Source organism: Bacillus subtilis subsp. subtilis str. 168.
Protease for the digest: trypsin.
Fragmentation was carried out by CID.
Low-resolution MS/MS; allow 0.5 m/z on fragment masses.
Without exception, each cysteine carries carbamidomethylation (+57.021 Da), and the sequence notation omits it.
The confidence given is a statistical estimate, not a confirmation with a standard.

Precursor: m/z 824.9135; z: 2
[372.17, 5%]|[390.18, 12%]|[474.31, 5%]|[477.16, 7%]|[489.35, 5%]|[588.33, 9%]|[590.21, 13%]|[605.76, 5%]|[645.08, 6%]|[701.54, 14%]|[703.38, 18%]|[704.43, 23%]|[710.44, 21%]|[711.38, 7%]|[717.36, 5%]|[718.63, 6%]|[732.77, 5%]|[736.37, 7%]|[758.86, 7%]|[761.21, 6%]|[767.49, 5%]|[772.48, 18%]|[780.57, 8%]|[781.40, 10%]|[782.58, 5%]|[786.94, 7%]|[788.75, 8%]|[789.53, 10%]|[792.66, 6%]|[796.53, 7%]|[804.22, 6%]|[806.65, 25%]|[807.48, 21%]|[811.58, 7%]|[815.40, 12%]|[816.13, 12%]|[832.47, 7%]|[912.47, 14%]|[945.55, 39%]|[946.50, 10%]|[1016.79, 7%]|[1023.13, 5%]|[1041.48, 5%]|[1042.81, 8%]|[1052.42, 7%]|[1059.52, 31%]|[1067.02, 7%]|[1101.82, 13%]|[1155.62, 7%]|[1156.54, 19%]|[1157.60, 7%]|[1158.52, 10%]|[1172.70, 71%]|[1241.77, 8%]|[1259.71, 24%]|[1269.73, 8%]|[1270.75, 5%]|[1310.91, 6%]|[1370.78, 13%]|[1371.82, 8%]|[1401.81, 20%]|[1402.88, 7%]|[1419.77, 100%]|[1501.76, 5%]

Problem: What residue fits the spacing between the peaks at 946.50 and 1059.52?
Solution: The gap comes to 113.02. The residue that fits is leucine or isoleucine (L/I), residue mass 113.08.

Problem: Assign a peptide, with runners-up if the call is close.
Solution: APNVHALELNISCPN
Confidence: 99%
Close rivals: none found

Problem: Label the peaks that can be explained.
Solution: y3-H2O at 372.17, y3 at 390.18, y4 at 477.16, y5 or b6 at 590.21, b7 at 703.38, y6 at 704.43, b13^2 at 710.44, y14-H2O^2 at 780.57, y14^2 at 789.53, b8-NH3 at 815.40, parent-H2O^2 at 816.13, b8 at 832.47, b9 at 945.55, y8 at 946.50, y9 at 1059.52, b11-NH3 at 1155.62, b11 at 1172.70, b12-H2O at 1241.77, b12 at 1259.71, b13-H2O at 1401.81, b13-H2O 13C at 1402.88, b13 at 1419.77